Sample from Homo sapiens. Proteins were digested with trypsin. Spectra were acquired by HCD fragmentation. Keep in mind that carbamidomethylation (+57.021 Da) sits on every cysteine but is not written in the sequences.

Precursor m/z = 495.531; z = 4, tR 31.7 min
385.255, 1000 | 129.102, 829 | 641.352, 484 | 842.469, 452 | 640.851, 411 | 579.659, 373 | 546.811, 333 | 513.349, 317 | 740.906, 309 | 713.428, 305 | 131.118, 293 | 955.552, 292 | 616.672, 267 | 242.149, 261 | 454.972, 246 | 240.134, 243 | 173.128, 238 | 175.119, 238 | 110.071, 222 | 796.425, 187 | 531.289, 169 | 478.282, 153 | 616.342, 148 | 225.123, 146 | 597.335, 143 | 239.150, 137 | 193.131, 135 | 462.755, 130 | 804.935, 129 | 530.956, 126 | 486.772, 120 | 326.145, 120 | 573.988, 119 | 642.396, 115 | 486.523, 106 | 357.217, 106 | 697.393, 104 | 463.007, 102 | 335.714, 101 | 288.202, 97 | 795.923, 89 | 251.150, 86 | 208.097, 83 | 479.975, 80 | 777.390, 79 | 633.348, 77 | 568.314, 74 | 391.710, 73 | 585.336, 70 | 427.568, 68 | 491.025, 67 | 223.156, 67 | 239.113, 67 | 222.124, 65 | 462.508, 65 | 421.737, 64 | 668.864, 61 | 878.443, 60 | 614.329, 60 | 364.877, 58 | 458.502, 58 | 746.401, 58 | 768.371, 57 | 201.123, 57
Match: ELKQSLSTHLEAEKPLR
ID confidence: probable, 90%
Next best: n/a
PTMs: none; Chemical formula: C86H147N25O28; Intensity explained: 62%; Taxon: Homo sapiens; Order not shown by the fragments: E1-L2
Matched peaks:
385.255, 1000 y3 | 129.102, 829 none | 641.352, 484 y11^2+ 13C | 842.469, 452 y7 | 640.851, 411 y11^2+ | 579.659, 373 y15^3+ | 546.811, 333 y9^2+ | 513.349, 317 y4 | 740.906, 309 y13^2+ | 713.428, 305 y6 | 131.118, 293 none | 955.552, 292 y8 | 616.672, 267 none | 242.149, 261 none | 454.972, 246 none | 240.134, 243 none | 173.128, 238 int SL-28 | 175.119, 238 y1 | 110.071, 222 immonium H | 796.425, 187 y14-17^2+ | 531.289, 169 none | 478.282, 153 y8^2+ | 616.342, 148 none | 225.123, 146 b2-18 | 597.335, 143 y10^2+ | 239.150, 137 none | 193.131, 135 y3^2+ | 462.755, 130 none | 804.935, 129 y14^2+ | 530.956, 126 none | 486.772, 120 none | 326.145, 120 int STH | 573.988, 119 none | 642.396, 115 y5 | 486.523, 106 none | 357.217, 106 y6^2+ | 697.393, 104 y12^2+ | 463.007, 102 none | 335.714, 101 none | 288.202, 97 y2 | 795.923, 89 y14-18^2+ | 251.150, 86 int HL | 208.097, 83 none | 479.975, 80 none | 777.390, 79 none | 633.348, 77 none | 568.314, 74 b5-18 | 391.710, 73 none | 585.336, 70 none | 427.568, 68 y11^3+ | 491.025, 67 precursor-18^4+ | 223.156, 67 int HL-28 | 239.113, 67 int TH | 222.124, 65 none | 462.508, 65 none | 421.737, 64 y7^2+ | 668.864, 61 none | 878.443, 60 none | 614.329, 60 none | 364.877, 58 y9^3+ | 458.502, 58 none | 746.401, 58 none | 768.371, 57 none | 201.123, 57 int SL